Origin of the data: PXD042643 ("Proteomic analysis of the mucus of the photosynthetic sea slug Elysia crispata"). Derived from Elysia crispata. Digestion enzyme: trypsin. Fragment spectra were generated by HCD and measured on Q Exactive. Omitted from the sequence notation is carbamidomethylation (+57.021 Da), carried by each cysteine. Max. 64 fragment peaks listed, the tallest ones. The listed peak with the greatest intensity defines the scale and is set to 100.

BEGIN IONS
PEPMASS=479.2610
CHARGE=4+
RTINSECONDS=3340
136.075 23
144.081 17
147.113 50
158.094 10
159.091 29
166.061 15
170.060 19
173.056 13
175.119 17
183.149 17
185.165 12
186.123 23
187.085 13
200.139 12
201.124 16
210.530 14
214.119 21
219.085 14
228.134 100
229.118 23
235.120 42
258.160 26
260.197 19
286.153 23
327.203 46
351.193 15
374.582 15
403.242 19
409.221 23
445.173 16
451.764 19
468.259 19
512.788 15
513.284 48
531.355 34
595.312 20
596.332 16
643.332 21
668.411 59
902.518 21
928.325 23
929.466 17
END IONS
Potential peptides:
- LNVWVLDGDPHHTGLLK | almost certain, 99%
Calculated monoisotopic mass: 1913.0159 Da
Mass error: -0.5 ppm
Bonds covered: 10 of 16
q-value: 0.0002
Source protein: Dynein light intermediate chain (RRG08_064710, A0AAE0YZB7)
Protein positions: 108-124
Observed mass: 1913.015 Da
Fragment ions: y1 +K (147.113), y2 +L (260.197), y5 +TGL (531.355), y6 +H (668.411), y7++ +H (403.242), y8 +P (902.518), y8++ (451.764), y11++ +DGD (595.312), b2 +LN (228.134), b3 +V (327.203), b4 +W (513.284), y12-NH3++ (643.332), a2 (200.139), internal DG (173.056), internal NV-CO (186.123), internal LD-CO (201.124), internal NV (214.119), internal LD (229.118), internal PH (235.120), internal VW-CO (258.160), internal VW (286.153), internal HTGL (409.221), Imm-W (159.091)